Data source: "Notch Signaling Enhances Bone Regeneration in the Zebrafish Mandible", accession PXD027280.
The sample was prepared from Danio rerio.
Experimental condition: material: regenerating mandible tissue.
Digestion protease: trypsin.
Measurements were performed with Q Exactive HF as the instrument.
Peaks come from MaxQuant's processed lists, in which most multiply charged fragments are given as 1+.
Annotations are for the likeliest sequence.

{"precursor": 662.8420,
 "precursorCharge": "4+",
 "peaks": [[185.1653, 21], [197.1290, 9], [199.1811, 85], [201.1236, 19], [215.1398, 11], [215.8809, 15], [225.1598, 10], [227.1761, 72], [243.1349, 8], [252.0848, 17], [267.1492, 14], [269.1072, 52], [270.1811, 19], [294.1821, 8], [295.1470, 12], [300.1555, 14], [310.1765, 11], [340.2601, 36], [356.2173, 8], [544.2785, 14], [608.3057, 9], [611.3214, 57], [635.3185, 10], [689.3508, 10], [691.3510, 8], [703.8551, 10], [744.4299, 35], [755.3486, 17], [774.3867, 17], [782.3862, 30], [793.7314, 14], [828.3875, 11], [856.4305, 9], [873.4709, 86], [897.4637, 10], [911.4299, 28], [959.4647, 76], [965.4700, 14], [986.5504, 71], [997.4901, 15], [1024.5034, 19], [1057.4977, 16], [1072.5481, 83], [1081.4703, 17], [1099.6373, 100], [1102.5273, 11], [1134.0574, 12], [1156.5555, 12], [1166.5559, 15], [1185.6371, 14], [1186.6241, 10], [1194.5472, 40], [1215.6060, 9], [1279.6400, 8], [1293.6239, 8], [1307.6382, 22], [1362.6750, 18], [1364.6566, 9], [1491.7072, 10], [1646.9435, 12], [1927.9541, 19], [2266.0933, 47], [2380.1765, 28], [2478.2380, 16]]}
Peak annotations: 310.1765 [y2] | 611.3214 [y5] | 774.3867 [y6] | 959.4647 [y8] | 1072.5481 [y9] | 1185.6371 [y10] | 1927.9541 [y17] | 2266.0933 [y21] | 793.7314 [y22(3+)] | 2478.2380 [y23] | 270.1811 [b3] | 1024.5034 [y18-NH3(2+)]
Proposed sequence: VAVIGGSHGGFLAC[+57.0215]HLIGQYPGFYK
P(correct): 90%
Modifications: carbamidomethylation on C14
Elemental formula: C124H182N32O31S
Monoisotopic mass: 2647.3369 Da
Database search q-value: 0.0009
Precursor neutral mass: 2647.339 Da